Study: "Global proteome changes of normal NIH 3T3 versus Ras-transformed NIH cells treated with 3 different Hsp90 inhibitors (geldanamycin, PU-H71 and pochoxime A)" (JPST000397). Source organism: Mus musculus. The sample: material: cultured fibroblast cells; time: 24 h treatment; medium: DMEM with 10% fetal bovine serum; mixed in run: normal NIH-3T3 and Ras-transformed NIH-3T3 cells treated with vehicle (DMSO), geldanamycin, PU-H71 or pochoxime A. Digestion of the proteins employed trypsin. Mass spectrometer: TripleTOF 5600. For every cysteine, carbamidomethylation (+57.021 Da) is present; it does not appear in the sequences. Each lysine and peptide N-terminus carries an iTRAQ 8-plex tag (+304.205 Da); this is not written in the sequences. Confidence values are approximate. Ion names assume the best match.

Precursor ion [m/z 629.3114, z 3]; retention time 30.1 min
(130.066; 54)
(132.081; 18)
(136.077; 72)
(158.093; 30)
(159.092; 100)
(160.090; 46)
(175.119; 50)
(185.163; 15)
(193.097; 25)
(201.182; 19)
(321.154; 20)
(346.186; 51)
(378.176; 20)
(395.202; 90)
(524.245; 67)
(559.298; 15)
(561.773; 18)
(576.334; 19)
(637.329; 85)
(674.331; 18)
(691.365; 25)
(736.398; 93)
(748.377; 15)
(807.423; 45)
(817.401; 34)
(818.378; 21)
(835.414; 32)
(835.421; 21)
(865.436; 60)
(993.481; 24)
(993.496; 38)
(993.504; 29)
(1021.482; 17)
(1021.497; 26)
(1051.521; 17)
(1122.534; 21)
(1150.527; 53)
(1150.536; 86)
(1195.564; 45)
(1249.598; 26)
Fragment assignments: 136.077 (imm(Y)) | 158.093 (y1-NH3) | 159.092 (imm(W)) | 175.119 (y1) | 321.154 (y2-NH3) | 346.186 (b3^2) | 378.176 (y3-NH3) | 395.202 (y3) | 524.245 (y4) | 576.334 (b2) | 637.329 (y5) | 674.331 (b3-NH3) | 691.365 (b3) | 736.398 (y6) | 748.377 (b4) | 807.423 (a5) | 817.401 (b5-H2O) | 835.421 (b5) | 865.436 (y7) | 993.504 (a6) | 1021.497 (b6) | 1051.521 (y8) | 1150.536 (b7) | 1195.564 (y10) | 1249.598 (b8)
Matches: {"RDDGSWEVIEGYR": "99%"}
Modified residues: only the fixed ones
Monoisotopic mass: 1884.9273 Da
Precursor error: -7.9 ppm
Share of listed intensity explained: 73%
Bond coverage: 10 of 12
Protein match: Glutamate dehydrogenase 1, mitochondrial (Glud1, P26443)
Order not fixed by the main ion series: R1-D2, G11-Y12